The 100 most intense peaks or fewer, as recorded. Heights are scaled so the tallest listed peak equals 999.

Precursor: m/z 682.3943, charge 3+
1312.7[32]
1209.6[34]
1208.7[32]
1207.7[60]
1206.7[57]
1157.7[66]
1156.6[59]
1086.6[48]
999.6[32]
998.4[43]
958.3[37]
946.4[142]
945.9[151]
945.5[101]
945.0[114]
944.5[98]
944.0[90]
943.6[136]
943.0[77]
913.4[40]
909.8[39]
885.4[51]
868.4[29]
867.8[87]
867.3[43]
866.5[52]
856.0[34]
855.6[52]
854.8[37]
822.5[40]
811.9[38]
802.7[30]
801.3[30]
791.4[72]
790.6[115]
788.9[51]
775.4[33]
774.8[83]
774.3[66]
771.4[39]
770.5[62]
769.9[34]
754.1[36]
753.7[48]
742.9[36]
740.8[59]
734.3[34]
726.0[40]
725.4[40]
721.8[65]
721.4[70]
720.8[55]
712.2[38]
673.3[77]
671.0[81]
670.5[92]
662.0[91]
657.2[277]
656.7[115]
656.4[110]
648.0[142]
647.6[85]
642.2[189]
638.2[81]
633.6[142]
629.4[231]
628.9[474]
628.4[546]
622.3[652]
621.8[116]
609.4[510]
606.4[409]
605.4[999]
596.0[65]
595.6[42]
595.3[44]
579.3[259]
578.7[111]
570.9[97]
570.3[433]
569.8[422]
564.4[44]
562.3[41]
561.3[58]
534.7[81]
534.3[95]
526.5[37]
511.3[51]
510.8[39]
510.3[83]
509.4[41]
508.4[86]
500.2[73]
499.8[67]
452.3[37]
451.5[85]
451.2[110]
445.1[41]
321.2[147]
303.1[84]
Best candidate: [TMTpro]-TAFFNLSAVGQPGK[TMTpro], probability 0.99
Chemical formula: C82[13C]14H151N19[15N]4O25
Mass error: +0.4 ppm
Explained intensity: 34%
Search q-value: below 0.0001
From protein: Phosphate transport ATP-binding protein PstB (KY5_3812, A0A291QAK4)
Protein positions: 217-230
Measured neutral mass: 2044.161 Da
Order not shown by the fragments: T1-F4, S7-A8
Matched peaks: 451.2 = y(1), 508.4 = y(2), 605.4 = y(3), 303.1 = y(3)++, 790.6 = y(5), 638.2 = y(10)++, 885.4 = b(5), 998.4 = b(6), 1156.6 = b(8), 578.7 = b(8)++, 628.4 = b(9)++, 1312.7 = b(10), 657.2 = b(10)++, 943.6 = y(7)-NH3, 534.3 = b(7)-H2O++, 569.8 = b(8)-H2O++, 648.0 = b(10)-H2O++, 606.4 = y(3) isotope, 999.6 = b(6) isotope

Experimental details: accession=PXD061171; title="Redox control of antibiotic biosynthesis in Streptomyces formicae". The sample material stems from Streptomyces formicae. Digested with trypsin. Spectra were recorded on Orbitrap Eclipse using CID fragmentation. The fragment scans are low resolution (about ±0.5 m/z).